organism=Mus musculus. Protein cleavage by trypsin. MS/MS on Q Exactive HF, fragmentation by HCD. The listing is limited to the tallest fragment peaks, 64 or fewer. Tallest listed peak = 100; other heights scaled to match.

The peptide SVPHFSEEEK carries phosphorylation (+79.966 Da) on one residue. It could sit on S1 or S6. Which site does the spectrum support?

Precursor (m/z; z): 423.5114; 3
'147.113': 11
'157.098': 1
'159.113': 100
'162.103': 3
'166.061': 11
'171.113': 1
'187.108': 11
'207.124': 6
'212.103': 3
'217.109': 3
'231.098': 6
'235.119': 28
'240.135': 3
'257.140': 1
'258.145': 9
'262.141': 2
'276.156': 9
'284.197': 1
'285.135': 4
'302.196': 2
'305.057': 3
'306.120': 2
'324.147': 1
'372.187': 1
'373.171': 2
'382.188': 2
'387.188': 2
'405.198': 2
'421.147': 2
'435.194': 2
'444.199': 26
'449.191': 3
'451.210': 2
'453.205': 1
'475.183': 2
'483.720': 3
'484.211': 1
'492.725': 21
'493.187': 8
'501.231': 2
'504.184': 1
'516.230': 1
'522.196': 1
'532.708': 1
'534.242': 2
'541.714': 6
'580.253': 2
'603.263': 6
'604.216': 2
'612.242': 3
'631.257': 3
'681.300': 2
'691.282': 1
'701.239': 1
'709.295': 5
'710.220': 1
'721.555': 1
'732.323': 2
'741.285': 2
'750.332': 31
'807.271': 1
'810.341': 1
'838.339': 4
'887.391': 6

What is seen for b2 at 187.108, y7^2 at 493.187 and y8^2 at 541.714 fits S6 and does not fit S1. The location is S6: SVPHFS(+79.97)EEEK.

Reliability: confident, 99%
Interpreted peaks:
* 147.113 = y1
* 276.156 = y2
* 405.198 = y3
* 534.242 = y4
* 701.239 = y5
* 493.187 = y7^2
* 541.714 = y8^2
* 187.108 = b2
* 258.145 = y2-18
* 387.188 = y3-18
* 516.230 = y4-18
* 603.263 = y5-98
* 750.332 = y6-98
* 887.391 = y7-98
* 444.199 = y7-98^2
* 492.725 = y8-98^2
* 532.708 = y8-18^2
* 159.113 = a2
* 207.124 = int. PH-28
* 235.119 = int. PH
* 257.140 = int. HF-28
* 285.135 = int. HF
* 382.188 = int. PHF
* 807.271 = int. PHFS(+79.97)EE